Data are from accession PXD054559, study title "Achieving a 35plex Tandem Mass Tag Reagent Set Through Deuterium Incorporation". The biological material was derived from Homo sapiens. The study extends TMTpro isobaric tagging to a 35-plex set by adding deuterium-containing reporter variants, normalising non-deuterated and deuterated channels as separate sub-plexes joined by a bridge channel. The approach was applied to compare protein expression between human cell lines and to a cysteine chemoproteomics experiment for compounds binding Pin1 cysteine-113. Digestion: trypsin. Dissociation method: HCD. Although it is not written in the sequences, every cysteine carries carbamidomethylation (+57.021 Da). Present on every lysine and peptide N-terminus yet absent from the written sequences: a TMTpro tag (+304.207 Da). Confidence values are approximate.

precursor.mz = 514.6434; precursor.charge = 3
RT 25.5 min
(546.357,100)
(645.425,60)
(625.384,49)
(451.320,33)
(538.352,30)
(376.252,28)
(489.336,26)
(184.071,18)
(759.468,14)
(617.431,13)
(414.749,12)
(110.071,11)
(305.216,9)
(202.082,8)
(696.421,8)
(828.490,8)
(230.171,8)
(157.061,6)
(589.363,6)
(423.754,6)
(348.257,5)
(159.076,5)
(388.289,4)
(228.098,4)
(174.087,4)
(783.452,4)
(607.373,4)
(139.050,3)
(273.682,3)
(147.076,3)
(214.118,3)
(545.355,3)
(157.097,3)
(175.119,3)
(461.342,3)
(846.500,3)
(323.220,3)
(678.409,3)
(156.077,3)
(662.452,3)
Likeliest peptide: NLLNSSTGK
Confidence: high
Alternative assignments: nothing close
PTMs: only the fixed ones; Calculated mass: 1540.9070 Da; Mass error: +0.9 ppm; Intensity explained: 30%; Cleavages seen: 4 of 8; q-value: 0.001; Protein match: Lysine-specific demethylase 3A (KDM3A, Q9Y4C1); Taxon: Homo sapiens; Measured neutral mass: 1540.908 Da
Peak annotations:
(546.357,100) unassigned
(645.425,60) b3
(625.384,49) unassigned
(451.320,33) y1
(538.352,30) unassigned
(376.252,28) unassigned
(489.336,26) unassigned
(184.071,18) unassigned
(759.468,14) b4
(617.431,13) a3
(414.749,12) unassigned
(110.071,11) unassigned
(305.216,9) tag ion
(202.082,8) unassigned
(696.421,8) y4
(828.490,8) b5-H2O
(230.171,8) unassigned
(157.061,6) unassigned
(589.363,6) unassigned
(423.754,6) unassigned
(348.257,5) unassigned
(159.076,5) unassigned
(388.289,4) unassigned
(228.098,4) unassigned
(174.087,4) unassigned
(783.452,4) y5
(607.373,4) unassigned
(139.050,3) unassigned
(273.682,3) unassigned
(147.076,3) unassigned
(214.118,3) unassigned
(545.355,3) unassigned
(157.097,3) unassigned
(175.119,3) unassigned
(461.342,3) unassigned
(846.500,3) b5
(323.220,3) unassigned
(678.409,3) y4-H2O
(156.077,3) unassigned
(662.452,3) unassigned